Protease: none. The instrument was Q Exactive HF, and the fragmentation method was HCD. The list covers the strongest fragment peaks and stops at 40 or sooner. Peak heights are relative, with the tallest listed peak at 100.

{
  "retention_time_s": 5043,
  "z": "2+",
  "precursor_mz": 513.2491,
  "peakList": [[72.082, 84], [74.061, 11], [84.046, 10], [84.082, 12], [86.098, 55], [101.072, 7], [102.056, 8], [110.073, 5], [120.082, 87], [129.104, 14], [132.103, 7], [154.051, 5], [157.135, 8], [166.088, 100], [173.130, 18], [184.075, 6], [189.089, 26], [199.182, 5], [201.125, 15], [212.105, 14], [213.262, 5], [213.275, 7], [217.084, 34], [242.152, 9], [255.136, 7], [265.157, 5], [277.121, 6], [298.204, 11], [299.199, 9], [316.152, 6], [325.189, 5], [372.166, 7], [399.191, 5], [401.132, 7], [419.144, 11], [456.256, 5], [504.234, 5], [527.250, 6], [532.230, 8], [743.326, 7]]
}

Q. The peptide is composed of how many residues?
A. Peptide length = 9 residues.

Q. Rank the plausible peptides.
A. SESDLQTVF
P(correct): 99%

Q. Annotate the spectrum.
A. {"166.088": "y1", "265.157": "y2", "217.084": "b2", "419.144": "b4", "532.230": "b5", "401.132": "b4-H2O", "743.326": "b7-H2O", "189.089": "a2", "504.234": "a5", "173.130": "int. TV-CO", "201.125": "int. TV", "242.152": "int. LQ", "316.152": "int. SDL", "72.082": "immonium V", "74.061": "immonium T", "84.046": "immonium E-H2O", "86.098": "immonium L/I", "101.072": "immonium Q", "102.056": "immonium E", "120.082": "immonium F"}